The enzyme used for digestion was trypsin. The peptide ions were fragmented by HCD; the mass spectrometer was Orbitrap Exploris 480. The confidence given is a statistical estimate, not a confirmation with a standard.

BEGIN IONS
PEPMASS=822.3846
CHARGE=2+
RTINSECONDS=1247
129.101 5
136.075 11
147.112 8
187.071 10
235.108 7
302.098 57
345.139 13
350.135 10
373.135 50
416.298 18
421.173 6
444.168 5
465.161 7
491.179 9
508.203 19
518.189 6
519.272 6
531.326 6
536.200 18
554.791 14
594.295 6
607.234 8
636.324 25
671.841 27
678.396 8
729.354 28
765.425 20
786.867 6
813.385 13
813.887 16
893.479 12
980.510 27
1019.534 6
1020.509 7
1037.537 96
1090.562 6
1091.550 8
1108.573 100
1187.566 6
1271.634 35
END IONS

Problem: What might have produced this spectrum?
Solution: ADDAYAGSQSFDRLK
How sure: almost certain, 99%

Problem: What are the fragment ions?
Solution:
1108.573 y10
1037.537 y9
302.098 b3
373.135 b4
1271.634 y11
729.354 y13^2
671.841 y12^2
980.510 y8
636.324 y11^2
765.425 y6
508.203 a5
536.200 b5
416.298 y3
813.887 parent-H2O^2 13C
554.791 y10^2
813.385 parent-H2O^2
345.139 a4
893.479 y7
136.075 Imm-Y
350.135 internal-DAY
187.071 b2
1091.550 y10-NH3
678.396 y5
607.234 b6
147.112 y1
1020.509 y9-NH3
465.161 internal-DDAY
235.108 internal-AY
1090.562 y10-H2O
786.867 y14^2
531.326 y4
421.173 internal-DAYA
1019.534 y9-H2O
518.189 b5-H2O
519.272 y9^2
129.101 y1-H2O

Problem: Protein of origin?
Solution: Tryptophanase (Amuc_1995, B2UP35), residues 81 to 95.

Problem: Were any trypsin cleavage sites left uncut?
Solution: Cleavage did not occur after R13; the total is 1.